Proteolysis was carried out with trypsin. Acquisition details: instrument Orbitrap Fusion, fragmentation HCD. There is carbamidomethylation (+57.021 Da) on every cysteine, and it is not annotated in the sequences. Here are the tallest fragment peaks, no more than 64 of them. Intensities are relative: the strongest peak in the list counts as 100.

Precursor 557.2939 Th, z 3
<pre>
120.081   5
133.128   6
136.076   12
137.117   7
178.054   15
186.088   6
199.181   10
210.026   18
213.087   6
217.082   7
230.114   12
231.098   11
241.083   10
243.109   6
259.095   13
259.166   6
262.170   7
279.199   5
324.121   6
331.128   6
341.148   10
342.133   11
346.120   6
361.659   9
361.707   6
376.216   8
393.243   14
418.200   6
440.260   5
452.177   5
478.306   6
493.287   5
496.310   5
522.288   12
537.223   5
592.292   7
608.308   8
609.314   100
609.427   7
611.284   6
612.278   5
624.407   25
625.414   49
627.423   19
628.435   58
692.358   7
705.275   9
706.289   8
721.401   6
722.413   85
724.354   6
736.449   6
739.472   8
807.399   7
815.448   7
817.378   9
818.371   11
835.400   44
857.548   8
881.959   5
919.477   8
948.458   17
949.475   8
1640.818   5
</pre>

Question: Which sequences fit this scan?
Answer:
- DK[+4.0251]ECGQLLISENQK[+4.0251] (prob. 0.99)

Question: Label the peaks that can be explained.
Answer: 609.314 [y(5)] | 722.413 [y(6)] | 835.400 [b(7)] | 948.458 [b(8)] | 393.243 [y(3)] | 522.288 [y(4)] | 818.371 [b(7)-NH3] | 705.275 [b(6)-NH3] | 361.659 [b(6)^2] | 817.378 [b(7)-H2O] | 376.216 [y(3)-NH3] | 807.399 [a(7)] | 592.292 [y(5)-NH3] | 262.170 [y(2)-NH3] | 331.128 [SEN internal] | 361.707 [y(6)^2] | 346.120 [CGQ internal] | 418.200 [b(7)^2] | 133.128 [y(1)-H2O] | 537.223 [b(4)] | 279.199 [y(2)]

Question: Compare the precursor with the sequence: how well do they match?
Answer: By calculation the m/z is 557.2937, which means an error of +0.4 ppm.

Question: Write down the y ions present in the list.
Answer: y2, y3, y4, y5 and y6.

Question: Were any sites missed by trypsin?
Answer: No missed cleavages.

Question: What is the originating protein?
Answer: PHD finger protein 6 (PHF6, Q8IWS0), residues 25 to 38.